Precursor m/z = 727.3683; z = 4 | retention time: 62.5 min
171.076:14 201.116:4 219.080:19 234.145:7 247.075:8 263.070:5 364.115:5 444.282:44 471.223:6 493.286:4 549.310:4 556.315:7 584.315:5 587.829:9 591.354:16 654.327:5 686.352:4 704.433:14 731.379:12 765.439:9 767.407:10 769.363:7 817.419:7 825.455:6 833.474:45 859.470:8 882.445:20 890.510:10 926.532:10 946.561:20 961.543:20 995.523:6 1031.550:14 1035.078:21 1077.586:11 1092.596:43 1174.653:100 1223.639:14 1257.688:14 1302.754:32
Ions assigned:
  1174.653 y10
  833.474 y7
  444.282 y4
  1092.596 y19 2+
  1302.754 y11
  1035.078 y18 2+
  946.561 y8
  961.543 y17 2+
  219.080 DM-CO internal
  591.354 y5
  704.433 y6
  731.379 PMIELF internal
  890.510 y15 2+
  765.439 y13 2+
  587.829 y10 2+
  247.075 DM internal
  556.315 y14 3+
  234.145 y2
  825.455 y14-NH3 2+
  471.223 PMIE internal
  364.115 b3
  263.070 b2
  584.315 PMIEL internal
  493.286 HNIK internal
Suggested sequence: DM(ox)TDMLDFAALHNIKPMIELFPLSK
Est. probability: 80%
Alternative assignments: DMTDM(ox)LDFAALHNIKPMIELFPLSK [20%]
These differ only in where the modification sits.
Protein match: Alcohol dehydrogenase-like C-terminal domain-containing protein (PPAR00522_LOCUS15429, A0A7S0V6N0)

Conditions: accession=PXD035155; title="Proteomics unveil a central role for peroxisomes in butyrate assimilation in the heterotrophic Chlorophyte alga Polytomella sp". Sample origin: Polytomella sp. SAG 198.80. The proteins were cleaved with trypsin. MS/MS acquired on Q Exactive HF.